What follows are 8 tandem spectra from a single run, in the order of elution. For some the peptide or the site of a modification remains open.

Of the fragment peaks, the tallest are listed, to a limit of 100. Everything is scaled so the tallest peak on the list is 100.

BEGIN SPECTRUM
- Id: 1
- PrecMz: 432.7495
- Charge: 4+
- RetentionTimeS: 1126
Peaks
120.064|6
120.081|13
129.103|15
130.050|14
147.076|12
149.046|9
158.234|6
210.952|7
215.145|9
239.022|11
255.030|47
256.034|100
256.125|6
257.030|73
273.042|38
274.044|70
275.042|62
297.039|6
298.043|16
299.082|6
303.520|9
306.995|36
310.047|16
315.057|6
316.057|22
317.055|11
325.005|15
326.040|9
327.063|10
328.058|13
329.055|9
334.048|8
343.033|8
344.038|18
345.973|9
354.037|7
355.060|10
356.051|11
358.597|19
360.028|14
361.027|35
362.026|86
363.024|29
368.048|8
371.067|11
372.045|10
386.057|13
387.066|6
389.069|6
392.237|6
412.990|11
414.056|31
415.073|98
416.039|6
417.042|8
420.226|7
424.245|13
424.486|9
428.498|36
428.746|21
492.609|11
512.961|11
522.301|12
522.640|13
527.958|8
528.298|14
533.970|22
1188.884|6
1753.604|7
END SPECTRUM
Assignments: -
Candidate peptides: unassigned

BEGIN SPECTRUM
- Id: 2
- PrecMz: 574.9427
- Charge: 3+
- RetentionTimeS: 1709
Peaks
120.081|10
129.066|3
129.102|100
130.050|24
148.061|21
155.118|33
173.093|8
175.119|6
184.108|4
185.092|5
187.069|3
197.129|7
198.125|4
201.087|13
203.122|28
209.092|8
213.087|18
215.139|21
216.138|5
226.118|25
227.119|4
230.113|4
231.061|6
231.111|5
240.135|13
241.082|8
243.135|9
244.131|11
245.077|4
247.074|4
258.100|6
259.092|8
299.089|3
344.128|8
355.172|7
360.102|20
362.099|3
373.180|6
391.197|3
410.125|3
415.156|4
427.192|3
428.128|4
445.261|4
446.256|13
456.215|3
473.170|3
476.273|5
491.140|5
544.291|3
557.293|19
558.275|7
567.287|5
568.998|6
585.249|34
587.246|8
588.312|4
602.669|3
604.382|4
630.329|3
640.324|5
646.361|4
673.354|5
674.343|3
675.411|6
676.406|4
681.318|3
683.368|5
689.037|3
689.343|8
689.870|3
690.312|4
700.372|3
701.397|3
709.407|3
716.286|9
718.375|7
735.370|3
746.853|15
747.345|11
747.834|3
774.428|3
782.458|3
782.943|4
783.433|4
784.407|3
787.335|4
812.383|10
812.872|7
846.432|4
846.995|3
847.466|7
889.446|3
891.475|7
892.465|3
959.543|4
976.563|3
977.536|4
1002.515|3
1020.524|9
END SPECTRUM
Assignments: 203.122: a2; 746.853: y13²⁺; 812.383: y14²⁺; 1020.524: y9; 689.343: y12²⁺; 891.475: y8; 675.411: y6; 476.273: y4; 1002.515: y9-H2O
Candidate peptides: {"VMDDEIESEAKKESL": "highly likely"}
Theoretical neutral mass: 1721.8029 Da

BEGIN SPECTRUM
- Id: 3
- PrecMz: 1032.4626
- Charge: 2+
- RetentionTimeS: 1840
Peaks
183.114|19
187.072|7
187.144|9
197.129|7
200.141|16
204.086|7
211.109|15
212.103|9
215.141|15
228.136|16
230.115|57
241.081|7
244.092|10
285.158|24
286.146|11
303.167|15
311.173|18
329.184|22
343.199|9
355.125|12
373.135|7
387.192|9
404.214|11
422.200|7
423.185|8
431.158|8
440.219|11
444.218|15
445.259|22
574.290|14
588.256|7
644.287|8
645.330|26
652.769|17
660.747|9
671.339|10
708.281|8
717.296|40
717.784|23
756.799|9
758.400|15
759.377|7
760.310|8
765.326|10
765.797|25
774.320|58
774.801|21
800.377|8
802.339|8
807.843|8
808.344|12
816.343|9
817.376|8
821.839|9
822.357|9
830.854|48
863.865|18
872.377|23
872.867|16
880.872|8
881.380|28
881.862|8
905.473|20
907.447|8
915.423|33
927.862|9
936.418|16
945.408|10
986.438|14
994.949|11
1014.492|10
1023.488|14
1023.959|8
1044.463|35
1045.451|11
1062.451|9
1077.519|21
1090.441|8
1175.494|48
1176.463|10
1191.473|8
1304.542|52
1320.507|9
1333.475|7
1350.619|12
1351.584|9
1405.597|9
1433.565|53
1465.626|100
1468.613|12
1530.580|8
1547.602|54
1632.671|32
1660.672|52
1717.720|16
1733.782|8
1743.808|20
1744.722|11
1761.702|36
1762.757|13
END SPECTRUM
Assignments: 774.320: b13²⁺; 230.115: int TQ; 1547.602: b13; 1433.565: b12; 1304.542: b11; 830.854: b14²⁺; 1175.494: b10; 717.296: b12²⁺; 1044.463: b9; 915.423: b8; 881.380: b15²⁺; 765.797: b13-NH3²⁺; 285.158: y3-H2O; 872.377: b15-H2O²⁺; 329.184: b3; 311.173: b3-H2O; 652.769: b11²⁺; 936.418: b16-H2O²⁺; 1717.720: y15-H2O; 872.867: b15-NH3²⁺; 228.136: int NL; 200.141: int NL-CO; 215.141: b2; 444.218: b4; 303.167: y3; 986.438: b17-NH3²⁺; 355.125: int EEN-H2O; 994.949: b17²⁺; 404.214: y4; 1744.722: b15-NH3; 765.326: b13-H2O²⁺; 244.092: int EN; 671.339: b6; 945.408: b16²⁺; 187.144: a2; 212.103: int TQ-H2O; 1405.597: a12; 387.192: y4-NH3; 343.199: int LTQ; 821.839: b14-H2O²⁺; 822.357: b14-NH3²⁺; 800.377: b7; 708.281: b12-H2O²⁺; 1023.959: prec-NH3²⁺; 1530.580: b13-NH3; 802.339: y14-NH3²⁺; 373.135: int EEN; 197.129: b2-H2O; 187.072: int DA; 588.256: b10²⁺
Candidate peptides: {"ITNDAREDEMEENLTQVG": "almost certain"}
Theoretical neutral mass: 2062.9113 Da

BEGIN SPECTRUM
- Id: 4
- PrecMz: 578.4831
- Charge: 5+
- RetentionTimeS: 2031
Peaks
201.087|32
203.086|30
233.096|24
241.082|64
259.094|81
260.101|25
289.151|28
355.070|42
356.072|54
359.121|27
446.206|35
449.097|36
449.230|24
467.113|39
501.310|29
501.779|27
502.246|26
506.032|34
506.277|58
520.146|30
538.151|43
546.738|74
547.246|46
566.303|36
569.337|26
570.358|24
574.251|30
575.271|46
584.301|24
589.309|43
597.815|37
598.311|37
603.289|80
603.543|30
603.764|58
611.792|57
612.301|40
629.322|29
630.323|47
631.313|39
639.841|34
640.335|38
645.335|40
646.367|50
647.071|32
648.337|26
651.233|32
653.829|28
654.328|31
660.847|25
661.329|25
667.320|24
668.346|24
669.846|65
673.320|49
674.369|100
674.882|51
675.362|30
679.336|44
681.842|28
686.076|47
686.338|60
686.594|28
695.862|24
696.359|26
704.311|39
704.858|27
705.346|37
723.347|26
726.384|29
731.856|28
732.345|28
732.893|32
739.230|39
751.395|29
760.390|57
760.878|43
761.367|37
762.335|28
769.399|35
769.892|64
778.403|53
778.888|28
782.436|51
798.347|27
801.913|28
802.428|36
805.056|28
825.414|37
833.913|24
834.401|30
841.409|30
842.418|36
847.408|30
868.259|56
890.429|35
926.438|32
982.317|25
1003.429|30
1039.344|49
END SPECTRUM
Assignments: 259.094: y2-H2O; 603.289: b10²⁺; 546.738: b9²⁺; 769.892: y13-NH3²⁺; 686.338: y17³⁺; 778.403: y13²⁺; 705.346: y12-NH3²⁺; 842.418: y14²⁺; 446.206: b4; 769.399: y13-H2O²⁺; 639.841: y11-NH3²⁺; 203.086: b2; 726.384: y6; 704.858: y12-H2O²⁺; 667.320: b11²⁺; 833.913: y14-NH3²⁺
Candidate peptides: {"AMKDEEKMEIQEMQLKEAKHIAEE": "highly likely"}
Theoretical neutral mass: 2887.3766 Da

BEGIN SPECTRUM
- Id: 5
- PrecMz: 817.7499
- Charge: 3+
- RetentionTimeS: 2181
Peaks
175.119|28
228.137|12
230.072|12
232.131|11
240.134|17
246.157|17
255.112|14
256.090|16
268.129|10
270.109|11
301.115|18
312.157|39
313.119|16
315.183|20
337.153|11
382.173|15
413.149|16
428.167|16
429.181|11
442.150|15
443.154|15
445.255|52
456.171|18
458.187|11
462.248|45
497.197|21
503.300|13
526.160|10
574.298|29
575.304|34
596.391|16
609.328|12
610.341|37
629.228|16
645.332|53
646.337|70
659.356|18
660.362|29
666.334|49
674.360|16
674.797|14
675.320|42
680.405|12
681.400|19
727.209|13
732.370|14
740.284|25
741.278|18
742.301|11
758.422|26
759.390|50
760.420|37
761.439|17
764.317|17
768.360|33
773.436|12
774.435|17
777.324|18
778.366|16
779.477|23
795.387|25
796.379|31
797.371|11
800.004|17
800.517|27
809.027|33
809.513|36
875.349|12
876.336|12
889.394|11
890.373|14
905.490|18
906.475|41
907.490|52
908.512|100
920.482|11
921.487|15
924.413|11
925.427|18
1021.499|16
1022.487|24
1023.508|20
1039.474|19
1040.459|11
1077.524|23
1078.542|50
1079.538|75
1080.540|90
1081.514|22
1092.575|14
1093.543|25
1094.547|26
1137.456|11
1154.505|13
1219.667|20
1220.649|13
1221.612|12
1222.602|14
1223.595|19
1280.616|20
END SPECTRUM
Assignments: 908.512: b9; 610.341: b12²⁺; 779.477: b8; 1219.667: b12; 503.300: b10²⁺; 680.405: b7; 228.137: b2; 232.131: y2; 268.129: b3-NH3
Candidate peptides: {"VQGPKGLVEPVDVVDNADGTQTVN": "highly likely"}
Theoretical neutral mass: 2450.2289 Da

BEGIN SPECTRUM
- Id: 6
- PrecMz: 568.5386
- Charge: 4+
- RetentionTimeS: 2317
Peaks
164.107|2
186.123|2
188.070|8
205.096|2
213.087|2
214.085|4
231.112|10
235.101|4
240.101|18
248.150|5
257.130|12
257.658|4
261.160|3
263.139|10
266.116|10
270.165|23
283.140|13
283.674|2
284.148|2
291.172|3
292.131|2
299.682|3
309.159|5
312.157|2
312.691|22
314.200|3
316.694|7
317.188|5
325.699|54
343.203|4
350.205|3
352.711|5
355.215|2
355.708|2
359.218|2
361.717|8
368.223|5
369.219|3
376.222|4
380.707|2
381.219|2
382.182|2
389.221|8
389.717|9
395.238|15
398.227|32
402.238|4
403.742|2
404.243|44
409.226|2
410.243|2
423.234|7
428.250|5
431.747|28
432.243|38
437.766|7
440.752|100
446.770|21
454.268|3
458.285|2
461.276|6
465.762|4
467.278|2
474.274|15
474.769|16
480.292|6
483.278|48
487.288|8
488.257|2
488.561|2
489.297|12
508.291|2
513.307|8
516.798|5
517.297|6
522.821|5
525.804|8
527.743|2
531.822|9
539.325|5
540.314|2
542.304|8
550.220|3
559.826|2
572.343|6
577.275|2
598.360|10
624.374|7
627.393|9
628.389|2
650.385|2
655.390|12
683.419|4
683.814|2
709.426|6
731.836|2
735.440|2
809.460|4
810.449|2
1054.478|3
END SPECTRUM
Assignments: 655.390: b6; 263.139: y2; 627.393: a6; 542.304: b5; 809.460: b8; 1054.478: y9; 467.278: b4-H2O; 731.836: y13²⁺; 577.275: y10²⁺; 527.743: y9²⁺
Candidate peptides: {"SRQLGLPGPPDVPDHAAYHPF": "highly likely"}
Theoretical neutral mass: 2270.1232 Da

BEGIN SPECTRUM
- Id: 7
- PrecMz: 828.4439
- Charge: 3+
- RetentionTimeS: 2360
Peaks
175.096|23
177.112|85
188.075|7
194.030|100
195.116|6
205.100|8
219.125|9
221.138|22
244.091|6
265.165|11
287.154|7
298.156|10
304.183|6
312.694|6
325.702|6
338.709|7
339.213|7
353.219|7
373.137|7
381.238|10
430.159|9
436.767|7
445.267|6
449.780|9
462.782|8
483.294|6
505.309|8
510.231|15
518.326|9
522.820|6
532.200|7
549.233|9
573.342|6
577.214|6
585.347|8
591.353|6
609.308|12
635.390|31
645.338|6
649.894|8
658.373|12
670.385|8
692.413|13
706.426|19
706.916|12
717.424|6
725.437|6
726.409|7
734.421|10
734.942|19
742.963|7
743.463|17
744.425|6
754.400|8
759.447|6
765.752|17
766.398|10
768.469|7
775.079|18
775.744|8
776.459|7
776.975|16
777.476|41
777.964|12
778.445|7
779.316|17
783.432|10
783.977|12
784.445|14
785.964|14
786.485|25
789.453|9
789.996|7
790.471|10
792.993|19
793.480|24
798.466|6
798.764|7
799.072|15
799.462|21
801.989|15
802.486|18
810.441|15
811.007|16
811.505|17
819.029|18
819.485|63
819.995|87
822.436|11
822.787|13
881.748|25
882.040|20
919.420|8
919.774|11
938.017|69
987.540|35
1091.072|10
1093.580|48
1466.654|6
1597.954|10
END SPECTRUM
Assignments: 938.017: b18²⁺; 1093.580: b21²⁺; 987.540: b19²⁺; 706.426: b13²⁺; 510.231: y5; 822.787: prec-NH3³⁺; 609.308: y6; 822.436: prec-H2O³⁺; 298.156: y3; 287.154: b2-NH3; 304.183: b2
Candidate peptides: {"FRPGVLSSRQLGLPGPPDVPDHAA": "about even"}

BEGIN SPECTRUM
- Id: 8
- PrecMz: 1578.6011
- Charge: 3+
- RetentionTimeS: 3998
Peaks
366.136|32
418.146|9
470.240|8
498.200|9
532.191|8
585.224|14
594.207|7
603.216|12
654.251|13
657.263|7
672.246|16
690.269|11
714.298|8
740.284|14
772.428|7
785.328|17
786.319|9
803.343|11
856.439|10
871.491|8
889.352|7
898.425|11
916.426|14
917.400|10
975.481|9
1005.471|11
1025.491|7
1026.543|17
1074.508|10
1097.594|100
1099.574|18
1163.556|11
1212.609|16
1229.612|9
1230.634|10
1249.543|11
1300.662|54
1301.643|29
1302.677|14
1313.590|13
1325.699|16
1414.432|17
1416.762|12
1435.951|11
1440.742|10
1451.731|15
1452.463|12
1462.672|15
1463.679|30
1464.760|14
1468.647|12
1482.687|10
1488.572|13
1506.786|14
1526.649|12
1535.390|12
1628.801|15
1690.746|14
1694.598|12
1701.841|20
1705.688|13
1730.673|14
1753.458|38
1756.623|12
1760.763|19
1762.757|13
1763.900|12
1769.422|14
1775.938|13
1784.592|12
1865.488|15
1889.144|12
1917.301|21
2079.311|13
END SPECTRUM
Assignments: -
Candidate peptides: no peptide assigned

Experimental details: The origin of the sample is Homo sapiens. Conditions of this sample: material: blood serum; clinical group: healthy; extract: endogenous peptides (below 10 kDa ultrafiltrate, C18 desalted). The peptides went into the measurement without being digested by a protease. Instrument used: Q Exactive HF.